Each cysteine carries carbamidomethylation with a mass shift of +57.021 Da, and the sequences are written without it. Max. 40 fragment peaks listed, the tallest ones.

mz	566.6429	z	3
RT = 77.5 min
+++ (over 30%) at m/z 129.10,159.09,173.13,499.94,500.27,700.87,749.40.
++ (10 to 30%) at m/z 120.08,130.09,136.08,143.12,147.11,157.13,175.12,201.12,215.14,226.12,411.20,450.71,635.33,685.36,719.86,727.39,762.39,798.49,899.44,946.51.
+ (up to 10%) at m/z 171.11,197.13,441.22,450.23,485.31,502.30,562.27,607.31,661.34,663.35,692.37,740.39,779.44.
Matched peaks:
- 147.11: y1
- 485.31: y4
- 700.87: y12^2+
- 749.40: y13^2+
- 499.94: y13^3+
- 201.12: b2
- 129.10: y1-H2O
- 130.09: y1-NH3
- 692.37: y12-NH3^2+
- 740.39: y13-H2O^2+
- 173.13: a2
- 500.27: y13^3+ M+1
Sequence: TVPPQPLEVTLPQIK with a calcium ion in place of two protons (+37.947 Da) (unlocalised) (prob. 40%)
Precursor neutral mass: 1696.907 Da

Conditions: Sample origin: Dicentrarchus labrax. Sample conditions: material: blood serum. The sample was digested using trypsin. Acquired on Orbitrap Exploris 480.